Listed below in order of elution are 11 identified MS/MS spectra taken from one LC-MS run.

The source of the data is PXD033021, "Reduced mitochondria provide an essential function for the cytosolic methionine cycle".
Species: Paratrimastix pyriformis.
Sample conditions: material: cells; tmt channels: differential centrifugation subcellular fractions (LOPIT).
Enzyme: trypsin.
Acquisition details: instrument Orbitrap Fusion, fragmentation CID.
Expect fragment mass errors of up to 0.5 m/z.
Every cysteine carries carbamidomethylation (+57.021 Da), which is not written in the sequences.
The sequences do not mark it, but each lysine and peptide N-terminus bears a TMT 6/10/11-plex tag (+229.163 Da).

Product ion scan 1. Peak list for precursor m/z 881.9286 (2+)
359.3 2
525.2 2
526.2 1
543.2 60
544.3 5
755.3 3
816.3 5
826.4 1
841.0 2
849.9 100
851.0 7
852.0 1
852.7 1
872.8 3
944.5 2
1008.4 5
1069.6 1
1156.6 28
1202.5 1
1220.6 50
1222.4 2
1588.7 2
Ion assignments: {"y5": 543.2, "b10": 1220.6, "y12": 1156.6, "y5 isotope": 544.3, "b8": 1008.4, "y7": 755.3, "prec-18^2": 872.8, "y5-18": 525.2, "b14": 1588.7, "b10-18": 1202.5}
Sequence: EM(+15.99)TSGEGAPDPTAVR (prob. 99%)
Matched intensity: 56%; Order taken from the database: E1-T3, S4-A8, P9-D10, P11-V14

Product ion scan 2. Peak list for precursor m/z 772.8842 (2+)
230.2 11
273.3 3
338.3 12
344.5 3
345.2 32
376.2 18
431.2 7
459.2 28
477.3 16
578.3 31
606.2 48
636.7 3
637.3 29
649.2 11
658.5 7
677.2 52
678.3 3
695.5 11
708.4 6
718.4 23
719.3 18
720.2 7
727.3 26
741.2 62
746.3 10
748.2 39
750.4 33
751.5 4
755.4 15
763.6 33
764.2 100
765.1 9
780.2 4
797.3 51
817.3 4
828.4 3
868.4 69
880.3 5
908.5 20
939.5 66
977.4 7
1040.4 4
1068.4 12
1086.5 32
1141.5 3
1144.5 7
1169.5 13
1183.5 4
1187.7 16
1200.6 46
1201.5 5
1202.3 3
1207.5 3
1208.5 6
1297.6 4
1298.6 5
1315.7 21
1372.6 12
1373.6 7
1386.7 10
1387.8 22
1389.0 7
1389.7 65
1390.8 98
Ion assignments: {"prec-18^2": 764.2, "y5": 868.4, "y6": 939.5, "b4": 677.2, "y4": 797.3, "b3": 606.2, "y8": 1200.6, "b5": 748.2, "b1": 345.2, "y7": 1086.5, "a3": 578.3, "y3": 637.3, "b2": 459.2, "b6": 908.5, "y1": 376.2, "y2": 477.3, "b8": 1169.5, "b7": 1068.4, "a2": 431.2, "y8 isotope": 1201.5, "a6": 880.3, "a7": 1040.4, "y8-17": 1183.5, "y4-17": 780.2, "b4 isotope": 678.3, "a8": 1141.5}
Sequence: DNFAACCTK (prob. 99%)
Matched intensity: 55%; Order taken from the database: none

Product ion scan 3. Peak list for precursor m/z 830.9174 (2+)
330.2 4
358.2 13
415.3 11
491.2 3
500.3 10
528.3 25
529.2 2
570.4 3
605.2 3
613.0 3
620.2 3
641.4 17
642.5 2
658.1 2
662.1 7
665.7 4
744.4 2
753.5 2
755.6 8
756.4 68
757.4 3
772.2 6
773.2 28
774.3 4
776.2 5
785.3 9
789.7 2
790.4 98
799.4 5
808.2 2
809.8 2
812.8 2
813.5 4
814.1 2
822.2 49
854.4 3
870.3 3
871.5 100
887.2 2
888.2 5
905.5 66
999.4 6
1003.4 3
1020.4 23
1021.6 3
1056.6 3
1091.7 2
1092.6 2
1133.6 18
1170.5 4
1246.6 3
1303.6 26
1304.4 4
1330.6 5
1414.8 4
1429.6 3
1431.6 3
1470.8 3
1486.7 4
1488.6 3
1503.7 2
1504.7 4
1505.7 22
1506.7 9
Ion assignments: {"b6": 871.5, "y7": 790.4, "b5": 756.4, "y8": 905.5, "prec-18^2": 822.2, "y7-17": 773.2, "y12": 1303.6, "b3": 528.3, "y9": 1020.4, "y10": 1133.6, "b4": 641.4, "b1": 358.2, "b2": 415.3, "a3": 500.3, "b7": 999.4, "b10": 1330.6, "b12": 1486.7, "a1": 330.2, "y12 isotope": 1304.4, "y7-17 isotope": 774.3, "b9": 1170.5, "y11": 1246.6, "b8": 1056.6, "y4": 491.2, "b5 isotope": 757.4, "y5": 605.2, "b11": 1429.6, "y9-17": 1003.4, "b6-17": 854.4, "b3 isotope": 529.2, "b4 isotope": 642.5}
Sequence: QGLIDDQGNCVGR (prob. 99%)
Matched intensity: 81%; Order taken from the database: none

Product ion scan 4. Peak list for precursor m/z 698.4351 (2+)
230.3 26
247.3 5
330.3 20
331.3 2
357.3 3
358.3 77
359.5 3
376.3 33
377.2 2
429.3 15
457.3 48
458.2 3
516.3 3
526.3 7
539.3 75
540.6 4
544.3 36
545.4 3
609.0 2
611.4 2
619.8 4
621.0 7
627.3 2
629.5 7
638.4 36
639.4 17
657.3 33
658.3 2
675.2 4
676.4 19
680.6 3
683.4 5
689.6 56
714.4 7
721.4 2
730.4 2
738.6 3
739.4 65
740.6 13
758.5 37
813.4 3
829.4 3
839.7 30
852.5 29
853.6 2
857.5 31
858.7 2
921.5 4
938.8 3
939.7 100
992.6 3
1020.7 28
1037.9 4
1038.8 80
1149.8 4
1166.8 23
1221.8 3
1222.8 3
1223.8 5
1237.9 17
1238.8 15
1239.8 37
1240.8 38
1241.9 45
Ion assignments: {"y6": 939.7, "y7": 1038.8, "b1 or y1-18": 358.3, "y2": 539.3, "y4": 739.4, "prec-18^2": 689.6, "b2": 457.3, "b5": 758.5, "b3": 544.3, "y3": 638.4, "b4": 657.3, "y1": 376.3, "b6": 857.5, "y5": 852.5, "b7": 1020.7, "a1": 330.3, "a2": 429.3, "b3-18": 526.3, "a4": 629.5, "y6-18": 921.5, "b3 isotope": 545.4, "a3": 516.3, "a7": 992.6, "b2 isotope": 458.2, "b4 isotope": 658.3, "y4-18": 721.4, "y1 isotope": 377.2, "y5 isotope": 853.6}
Sequence: QVSLTVYK (prob. 99%)
Matched intensity: 69%; Order taken from the database: none

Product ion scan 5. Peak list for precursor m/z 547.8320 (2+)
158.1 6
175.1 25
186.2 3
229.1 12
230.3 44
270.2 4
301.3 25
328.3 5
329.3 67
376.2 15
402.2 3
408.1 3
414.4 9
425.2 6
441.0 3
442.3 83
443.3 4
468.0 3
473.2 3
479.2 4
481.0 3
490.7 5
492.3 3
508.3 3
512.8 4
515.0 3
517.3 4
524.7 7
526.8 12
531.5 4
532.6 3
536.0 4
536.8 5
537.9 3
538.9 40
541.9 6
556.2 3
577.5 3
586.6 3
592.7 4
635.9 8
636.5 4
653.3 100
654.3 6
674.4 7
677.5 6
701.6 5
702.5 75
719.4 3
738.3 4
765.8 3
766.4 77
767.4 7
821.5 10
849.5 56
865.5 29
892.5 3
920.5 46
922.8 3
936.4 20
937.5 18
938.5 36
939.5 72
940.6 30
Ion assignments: {"y5": 653.3, "b2": 442.3, "y6": 766.4, "b4": 702.5, "b1": 329.3, "b5": 849.5, "b6": 920.5, "prec-18^2": 538.9, "y1": 175.1, "a1": 301.3, "y3-17": 376.2, "y2-17": 229.1, "a5": 821.5, "a2": 414.4, "a4": 674.4, "y6 isotope": 767.4, "y5 isotope": 654.3, "y1-17": 158.1, "b2 isotope": 443.3, "y4": 556.2}
Sequence: VIPYFAR (prob. 99%)
Matched intensity: 63%; Order taken from the database: none

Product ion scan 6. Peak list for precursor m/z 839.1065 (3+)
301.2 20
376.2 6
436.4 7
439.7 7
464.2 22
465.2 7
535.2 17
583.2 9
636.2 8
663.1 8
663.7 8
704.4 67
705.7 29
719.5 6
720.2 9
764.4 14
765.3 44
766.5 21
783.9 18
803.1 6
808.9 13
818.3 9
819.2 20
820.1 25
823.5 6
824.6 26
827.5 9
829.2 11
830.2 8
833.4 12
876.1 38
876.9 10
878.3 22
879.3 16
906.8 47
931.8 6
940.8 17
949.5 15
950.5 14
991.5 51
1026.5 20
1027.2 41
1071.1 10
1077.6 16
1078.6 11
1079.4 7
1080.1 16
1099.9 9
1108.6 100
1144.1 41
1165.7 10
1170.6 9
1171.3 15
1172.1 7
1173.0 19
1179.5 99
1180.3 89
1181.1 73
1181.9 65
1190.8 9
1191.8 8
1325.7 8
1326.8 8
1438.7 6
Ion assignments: {"y5": 704.4, "y7": 991.5, "b14^2": 906.8, "b5": 765.3, "b17^2": 1027.2, "y14^2": 876.1, "b2": 464.2, "b5 isotope": 766.5, "b1": 301.2, "y13^2 or b13-18^2": 819.2, "y17^2": 1026.5, "y12^2": 783.9, "b3": 535.2, "y15^2": 940.8, "b8": 1077.6, "b7": 949.5, "prec-18^3": 833.4, "y9": 1165.7, "y9^2": 583.2, "y11^2": 720.2, "b4": 636.2, "y10 isotope": 1326.8, "y10": 1325.7, "y10^2": 663.1, "b2 isotope": 465.2, "b6^2": 439.7, "b11^2": 719.5, "y1": 376.2, "y11": 1438.7}
Sequence: AYATELAQLCSSMRPGSSK (prob. 99%)
Matched intensity: 41%; Order taken from the database: M13-R14, P15-S17

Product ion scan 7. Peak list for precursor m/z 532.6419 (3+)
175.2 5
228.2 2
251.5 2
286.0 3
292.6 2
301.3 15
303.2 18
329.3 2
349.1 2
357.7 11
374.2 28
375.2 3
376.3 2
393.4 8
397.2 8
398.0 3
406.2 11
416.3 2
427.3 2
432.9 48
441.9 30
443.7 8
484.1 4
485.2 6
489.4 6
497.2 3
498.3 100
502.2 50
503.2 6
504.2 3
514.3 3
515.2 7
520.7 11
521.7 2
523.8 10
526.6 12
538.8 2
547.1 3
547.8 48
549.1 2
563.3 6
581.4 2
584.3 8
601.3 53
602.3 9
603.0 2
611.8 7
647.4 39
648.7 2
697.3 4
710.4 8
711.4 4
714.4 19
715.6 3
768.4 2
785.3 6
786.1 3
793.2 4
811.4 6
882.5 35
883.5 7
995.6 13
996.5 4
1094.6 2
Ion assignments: {"b7^2": 498.3, "y5": 601.3, "y4": 502.2, "b6-18^2": 432.9, "b8^2": 547.8, "b10^2": 647.4, "b6": 882.5, "b6^2": 441.9, "y3": 374.2, "y6": 714.4, "y2": 303.2, "y5^2 or a1": 301.3, "b7": 995.6, "prec-18^3": 526.6, "y6^2": 357.7, "b5^2": 406.2, "y5 isotope": 602.3, "y7^2": 393.4, "y5-17": 584.3, "y8^2": 443.7, "b4": 710.4, "b6 isotope": 883.5, "b9^2": 611.8, "y4-17": 485.2, "b7-18^2": 489.4, "b5": 811.4, "b3": 563.3, "y4 isotope": 503.2, "y7": 785.3, "y1": 175.2, "b7 isotope": 996.5, "y3 isotope": 375.2, "y7-17": 768.4, "b8-18^2": 538.8, "b2": 416.3, "b8": 1094.6, "b1": 329.3}
Sequence: VSFFTAIVQAQR (prob. 99%)
Matched intensity: 87%; Order taken from the database: none

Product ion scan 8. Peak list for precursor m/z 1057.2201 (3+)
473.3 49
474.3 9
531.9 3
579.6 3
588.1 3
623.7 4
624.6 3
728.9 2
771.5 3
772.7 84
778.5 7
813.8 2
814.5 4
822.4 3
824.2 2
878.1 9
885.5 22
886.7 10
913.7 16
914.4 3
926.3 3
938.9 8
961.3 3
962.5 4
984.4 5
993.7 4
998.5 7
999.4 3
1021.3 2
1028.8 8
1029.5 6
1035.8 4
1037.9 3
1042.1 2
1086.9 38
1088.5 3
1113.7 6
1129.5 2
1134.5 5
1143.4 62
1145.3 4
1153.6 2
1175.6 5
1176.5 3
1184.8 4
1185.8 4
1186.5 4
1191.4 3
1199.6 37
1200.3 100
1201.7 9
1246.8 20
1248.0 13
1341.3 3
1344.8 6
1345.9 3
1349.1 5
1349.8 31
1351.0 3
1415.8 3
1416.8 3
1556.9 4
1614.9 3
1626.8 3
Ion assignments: {"y12^2 or y5": 772.7, "b19^2": 1143.4, "y2": 473.3, "b18^2": 1086.9, "b20^2": 1199.6, "y6": 885.5, "b9": 1246.8, "b15^2": 913.7, "b9 isotope": 1248.0, "y2 isotope": 474.3, "b14^2": 878.1, "b17^2": 1028.8, "b12^2": 778.5, "y7": 998.5, "y8": 1113.7, "y10": 1344.8, "b23^2": 1349.1, "b8": 1175.6, "y9": 1184.8, "y16^2": 962.5, "b16^2": 993.7, "y7 isotope": 999.4, "b13": 1626.8, "b6": 961.3, "y11": 1415.8, "y13": 1614.9, "b8 isotope": 1176.5, "y11 isotope": 1416.8, "y10 isotope": 1345.9, "b7^2": 531.9, "b11^2": 728.9}
Sequence: MNGYEHTLAPLVAQACADILPSDPK (prob. 99%)
Matched intensity: 64%; Order taken from the database: M1-H6, P10-L11, P21-D23, P24-K25

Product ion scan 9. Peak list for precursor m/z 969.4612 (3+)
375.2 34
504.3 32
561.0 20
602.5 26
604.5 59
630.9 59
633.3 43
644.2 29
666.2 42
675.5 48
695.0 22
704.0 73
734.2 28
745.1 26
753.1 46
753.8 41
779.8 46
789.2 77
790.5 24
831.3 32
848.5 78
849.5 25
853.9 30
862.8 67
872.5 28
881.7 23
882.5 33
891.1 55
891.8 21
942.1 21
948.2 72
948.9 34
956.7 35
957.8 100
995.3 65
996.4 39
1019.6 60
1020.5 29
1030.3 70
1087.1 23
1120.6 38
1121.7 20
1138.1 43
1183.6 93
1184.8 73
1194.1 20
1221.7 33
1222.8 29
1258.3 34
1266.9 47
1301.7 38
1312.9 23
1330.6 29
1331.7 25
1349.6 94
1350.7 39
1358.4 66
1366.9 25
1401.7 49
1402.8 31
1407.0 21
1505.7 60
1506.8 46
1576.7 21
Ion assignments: {"b10": 1349.6, "y10": 1183.6, "y7": 848.5, "b13^2": 789.2, "y10 isotope": 1184.8, "b17^2": 1030.3, "b14^2": 862.8, "y8": 995.3, "b12": 1505.7, "b6": 1019.6, "b15^2": 891.1, "y12": 1401.7, "b21^2": 1266.9, "b12 isotope": 1506.8, "y14^2 or b13-18^2": 779.8, "y5": 633.3, "b12^2": 753.8, "y8 isotope": 996.4, "b10 isotope": 1350.7, "b7": 1120.6, "b16^2": 956.7, "y3": 375.2, "b8": 1221.7, "y4": 504.3, "y12 isotope": 1402.8, "b14-18^2 or b14-17^2": 853.9, "b6 isotope": 1020.5, "y11": 1330.6, "b3": 644.2, "b8 isotope": 1222.8, "y6": 734.2, "b5": 872.5, "b23^2": 1366.9, "y7 isotope": 849.5, "b18^2": 1087.1, "b13": 1576.7, "b11": 1407.0, "b7 isotope": 1121.7, "b7^2": 561.0}
Sequence: WEVNNFTTGAGVAM(+15.99)GMFNTEESIR (prob. 90%); WEVNNFTTGAGVAMGM(+15.99)FNTEESIR (prob. 5%)
Localization is not certain.
Matched intensity: 63%; Order taken from the database: W1-V3, G9-A10, S22-I23

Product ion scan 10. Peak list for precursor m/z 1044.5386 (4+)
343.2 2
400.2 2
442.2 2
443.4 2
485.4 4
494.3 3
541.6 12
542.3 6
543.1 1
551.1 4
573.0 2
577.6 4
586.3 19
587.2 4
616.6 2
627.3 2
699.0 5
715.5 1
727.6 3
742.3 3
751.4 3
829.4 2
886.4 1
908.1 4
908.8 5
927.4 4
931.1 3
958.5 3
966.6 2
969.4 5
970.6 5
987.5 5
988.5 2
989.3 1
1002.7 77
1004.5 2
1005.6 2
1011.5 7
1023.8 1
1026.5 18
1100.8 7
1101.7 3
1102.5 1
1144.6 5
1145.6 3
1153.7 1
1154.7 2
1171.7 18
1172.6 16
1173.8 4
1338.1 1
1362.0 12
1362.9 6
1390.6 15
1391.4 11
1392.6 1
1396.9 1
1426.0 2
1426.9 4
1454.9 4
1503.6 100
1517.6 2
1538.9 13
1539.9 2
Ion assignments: {"y25^3": 1002.7, "b10^2": 586.3, "b10": 1171.7, "b10 isotope": 1172.6, "y22^2": 1390.6, "y21^2": 1362.0, "b9": 1100.8, "y10": 1144.6, "b8": 987.5, "y22^3": 927.4, "b5": 742.3, "y10 isotope": 1145.6, "y11^2": 751.4, "b9 isotope": 1101.7, "b2": 442.2, "b4": 627.3, "b1": 343.2, "y3": 400.2, "b8 isotope": 988.5}
Sequence: IVGQDSGTIAPGAGPFTEACSWEIKPGFQLSDPQR (prob. 99%)
Matched intensity: 43%; Order taken from the database: G3-Q4, S6-T8, P11-A13, P15-I24, P26-D32, P33-R35

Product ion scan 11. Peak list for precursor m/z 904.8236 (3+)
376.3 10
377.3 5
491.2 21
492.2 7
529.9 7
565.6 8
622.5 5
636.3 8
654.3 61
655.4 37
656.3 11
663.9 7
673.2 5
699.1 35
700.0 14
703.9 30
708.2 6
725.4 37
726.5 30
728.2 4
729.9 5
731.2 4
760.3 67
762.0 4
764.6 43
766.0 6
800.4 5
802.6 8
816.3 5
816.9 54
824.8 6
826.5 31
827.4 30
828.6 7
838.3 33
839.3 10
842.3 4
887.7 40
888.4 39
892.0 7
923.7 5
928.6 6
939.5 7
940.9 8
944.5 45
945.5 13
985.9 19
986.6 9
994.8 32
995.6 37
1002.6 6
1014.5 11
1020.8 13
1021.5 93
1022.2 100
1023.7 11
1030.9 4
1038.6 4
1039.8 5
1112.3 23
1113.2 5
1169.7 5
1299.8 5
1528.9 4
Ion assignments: {"y3": 654.3, "b14^2": 764.6, "b16^2": 887.7, "y4": 725.4, "b13-18^2": 699.1, "b15^2": 838.3, "b18^2": 994.8, "y5": 826.5, "y2": 491.2, "b18-18^2 or b18-17^2": 985.9, "y1": 376.3, "y3-18": 636.3, "y2 isotope": 492.2, "y15^2": 892.0, "y6": 939.5, "y7": 1038.6, "b5": 731.2}
Sequence: DGEAEAQAGALTAIFVLTAYDK (prob. 90%)
Matched intensity: 33%; Order taken from the database: D1-E5, A6-Q7, A8-I14